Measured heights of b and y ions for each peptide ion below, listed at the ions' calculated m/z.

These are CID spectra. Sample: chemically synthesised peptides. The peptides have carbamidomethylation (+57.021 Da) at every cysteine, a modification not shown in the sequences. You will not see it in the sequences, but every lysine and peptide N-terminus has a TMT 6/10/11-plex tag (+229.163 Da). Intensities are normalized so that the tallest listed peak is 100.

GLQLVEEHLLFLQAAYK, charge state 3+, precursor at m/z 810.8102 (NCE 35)
-----
#1 peak 376.276 I=19 (y1)
#2 peak 400.276 I=2 (b2)
#3 peak 528.334 I=3 (b3)
#4 peak 535.316 I=3 (y7²⁺)
#5 peak 539.339 I=34 (y2)
#6 peak 568.319 I=18 (b8²⁺)
#7 peak 591.858 I=2 (y8²⁺)
#8 peak 610.376 I=39 (y3)
#9 peak 624.861 I=48 (b9²⁺)
#10 peak 641.418 I=2 (b4)
#11 peak 648.400 I=2 (y9²⁺)
#12 peak 681.413 I=100 (y4)
#13 peak 716.929 I=36 (y10²⁺)
#14 peak 740.487 I=16 (b5)
#15 peak 754.937 I=72 (b11²⁺)
#16 peak 781.451 I=68 (y11²⁺)
#17 peak 845.972 I=4 (y12²⁺)
#18 peak 869.529 I=5 (b6)
#19 peak 875.509 I=52 (b13²⁺)
#20 peak 911.027 I=69 (b14²⁺)
#21 peak 922.556 I=16 (y6)
#22 peak 946.546 I=57 (b15²⁺)
#23 peak 952.048 I=2 (y14²⁺)
#24 peak 998.572 I=6 (b7)
#25 peak 1016.077 I=2 (y15²⁺)
#26 peak 1028.077 I=15 (b16²⁺)
#27 peak 1069.624 I=17 (y7)
#28 peak 1072.620 I=2 (y16²⁺)
#29 peak 1135.631 I=7 (b8)
#30 peak 1182.708 I=14 (y8)
#31 peak 1295.792 I=1 (y9)
-----

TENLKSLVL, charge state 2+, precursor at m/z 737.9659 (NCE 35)
-----
#1 peak 331.218 I=3 (b1)
#2 peak 460.260 I=7 (b2)
#3 peak 522.826 I=14 (b5²⁺)
#4 peak 566.342 I=34 (b6²⁺)
#5 peak 574.303 I=4 (b3)
#6 peak 622.884 I=100 (b7²⁺)
#7 peak 672.419 I=77 (b8²⁺)
#8 peak 687.387 I=6 (b4)
#9 peak 788.544 I=5 (y5)
#10 peak 901.628 I=3 (y6)
#11 peak 1015.671 I=8 (y7)
#12 peak 1044.645 I=1 (b5)
#13 peak 1144.714 I=4 (y8)
-----

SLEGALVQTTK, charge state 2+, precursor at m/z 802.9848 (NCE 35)
-----
#1 peak 317.202 I=20 (b1)
#2 peak 376.276 I=28 (y1)
#3 peak 403.253 I=2 (y5²⁺)
#4 peak 430.286 I=20 (b2)
#5 peak 459.795 I=2 (y6²⁺)
#6 peak 477.323 I=26 (y2)
#7 peak 559.329 I=58 (b3)
#8 peak 578.371 I=42 (y3)
#9 peak 588.345 I=1 (y9²⁺)
#10 peak 616.350 I=30 (b4)
#11 peak 644.887 I=1 (y10²⁺)
#12 peak 687.387 I=100 (b5)
#13 peak 706.430 I=59 (y4)
#14 peak 805.498 I=12 (y5)
#15 peak 899.540 I=57 (b7)
#16 peak 918.582 I=35 (y6)
#17 peak 989.619 I=12 (y7)
#18 peak 1027.599 I=27 (b8)
#19 peak 1046.641 I=59 (y8)
#20 peak 1128.646 I=8 (b9)
#21 peak 1175.683 I=20 (y9)
#22 peak 1229.694 I=6 (b10)
#23 peak 1288.767 I=11 (y10)
-----

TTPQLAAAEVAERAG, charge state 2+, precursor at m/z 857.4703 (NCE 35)
-----
#1 peak 303.178 I=10 (y3)
#2 peak 331.218 I=13 (b1)
#3 peak 432.266 I=27 (b2)
#4 peak 503.257 I=6 (y5)
#5 peak 602.326 I=28 (y6)
#6 peak 657.377 I=18 (b4)
#7 peak 731.368 I=6 (y7)
#8 peak 770.461 I=27 (b5)
#9 peak 784.436 I=40 (b13²⁺)
#10 peak 802.405 I=13 (y8)
#11 peak 819.954 I=18 (b14²⁺)
#12 peak 841.498 I=19 (b6)
#13 peak 873.442 I=19 (y9)
#14 peak 912.535 I=17 (b7)
#15 peak 944.480 I=28 (y10)
#16 peak 983.572 I=12 (b8)
#17 peak 1057.564 I=15 (y11)
#18 peak 1112.615 I=28 (b9)
#19 peak 1185.622 I=5 (y12)
#20 peak 1211.683 I=11 (b10)
#21 peak 1282.720 I=100 (b11)
#22 peak 1383.723 I=25 (y14)
#23 peak 1411.763 I=7 (b12)
-----

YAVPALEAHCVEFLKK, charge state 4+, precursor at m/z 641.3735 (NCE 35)
-----
#1 peak 331.900 I=1 (y4³⁺)
#2 peak 367.270 I=5 (y2²⁺)
#3 peak 376.276 I=7 (y1)
#4 peak 393.234 I=2 (b1)
#5 peak 423.812 I=4 (y3²⁺)
#6 peak 464.271 I=4 (b2)
#7 peak 497.347 I=15 (y4²⁺)
#8 peak 530.646 I=13 (y9³⁺)
#9 peak 561.868 I=18 (y5²⁺)
#10 peak 563.339 I=27 (b3)
#11 peak 591.329 I=17 (b9²⁺)
#12 peak 611.402 I=29 (y6²⁺)
#13 peak 671.345 I=16 (b10²⁺)
#14 peak 691.418 I=100 (y7²⁺)
#15 peak 700.408 I=2 (y14³⁺)
#16 peak 720.879 I=6 (b11²⁺)
#17 peak 731.429 I=25 (b5)
#18 peak 733.534 I=4 (y2)
#19 peak 759.947 I=43 (y8²⁺)
#20 peak 785.400 I=8 (b12²⁺)
#21 peak 795.466 I=16 (y9²⁺)
#22 peak 844.513 I=8 (b6)
#23 peak 846.618 I=2 (y3)
#24 peak 858.935 I=2 (b13²⁺)
#25 peak 859.987 I=7 (y10²⁺)
#26 peak 915.477 I=1 (b14²⁺)
#27 peak 916.529 I=3 (y11²⁺)
#28 peak 952.047 I=1 (y12²⁺)
#29 peak 973.556 I=13 (b7)
#30 peak 993.686 I=1 (y4)
#31 peak 1000.574 I=7 (y13²⁺)
#32 peak 1044.593 I=17 (b8)
-----